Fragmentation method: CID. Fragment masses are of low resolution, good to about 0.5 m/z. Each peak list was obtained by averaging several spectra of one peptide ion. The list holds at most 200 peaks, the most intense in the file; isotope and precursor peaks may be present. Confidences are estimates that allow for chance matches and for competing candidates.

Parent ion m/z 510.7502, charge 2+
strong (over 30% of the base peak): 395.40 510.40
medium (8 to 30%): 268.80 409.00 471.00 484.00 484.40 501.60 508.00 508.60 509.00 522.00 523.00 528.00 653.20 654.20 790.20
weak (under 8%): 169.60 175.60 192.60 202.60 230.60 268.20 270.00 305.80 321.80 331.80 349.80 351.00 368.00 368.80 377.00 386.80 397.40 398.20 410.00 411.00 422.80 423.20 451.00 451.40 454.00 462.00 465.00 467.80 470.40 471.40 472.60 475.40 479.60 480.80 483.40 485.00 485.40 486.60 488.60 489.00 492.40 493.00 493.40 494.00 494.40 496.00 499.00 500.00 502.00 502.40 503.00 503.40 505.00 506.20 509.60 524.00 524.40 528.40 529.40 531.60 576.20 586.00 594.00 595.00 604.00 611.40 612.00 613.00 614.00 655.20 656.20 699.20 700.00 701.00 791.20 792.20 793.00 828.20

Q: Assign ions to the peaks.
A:
409.00	y3
522.00	y4
653.20	y5
790.20	y6
395.40	y6²⁺
368.00	b3
499.00	b4
699.20	b6
828.20	b7-H2O
471.00	a4
501.60	prec-H2O²⁺
410.00	y3+i
523.00	y4+i
654.20	y5+i
791.20	y6+i

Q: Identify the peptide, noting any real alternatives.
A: TEHMLSFR
Confidence in the match: 98%

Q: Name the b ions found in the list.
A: b3, b4 and b6.

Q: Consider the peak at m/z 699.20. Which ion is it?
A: The ion b6 accounts for m/z 699.20: the first 6 residues (TEHMLS), charge 1+.

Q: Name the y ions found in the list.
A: y3, y4, y5 and y6.